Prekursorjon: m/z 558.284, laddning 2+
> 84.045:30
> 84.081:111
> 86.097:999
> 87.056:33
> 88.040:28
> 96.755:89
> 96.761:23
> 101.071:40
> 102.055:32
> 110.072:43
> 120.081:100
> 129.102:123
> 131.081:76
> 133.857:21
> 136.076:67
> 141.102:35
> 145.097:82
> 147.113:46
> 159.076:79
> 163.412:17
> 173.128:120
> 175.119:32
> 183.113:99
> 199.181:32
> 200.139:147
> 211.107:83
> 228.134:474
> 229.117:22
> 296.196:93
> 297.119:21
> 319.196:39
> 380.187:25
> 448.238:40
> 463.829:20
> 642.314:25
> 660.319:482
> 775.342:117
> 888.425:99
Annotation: 147.113 (y1), 319.196 (y3), 448.238 (y4), 660.319 (y6), 775.342 (y7), 888.425 (y8), 228.134 (b2), 129.102 (y1-18), 211.107 (b2-17), 200.139 (a2), 229.117 (internal-ID), 84.045 (imm E-18), 84.081 (imm K-17), 86.097 (imm L/I), 87.056 (imm N), 88.040 (imm D), 102.055 (imm E)
Possible peptides:
1) INIDPDEATK - 0.99
Cleavages seen: 6 of 9 | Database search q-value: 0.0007 | Source protein: Death domain-containing protein (TRIADDRAFT_62476, B3SDX2) | Position in protein: 234-243 | Order not fixed by the main ion series: I1-N2, P5-D6, A8-T9

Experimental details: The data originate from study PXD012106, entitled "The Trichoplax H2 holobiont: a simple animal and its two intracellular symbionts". Species sampled: Trichoplax sp. H2. Experimental condition: material: whole animals. The peptides result from digestion with trypsin. Instrument: Q Exactive; fragmentation: HCD.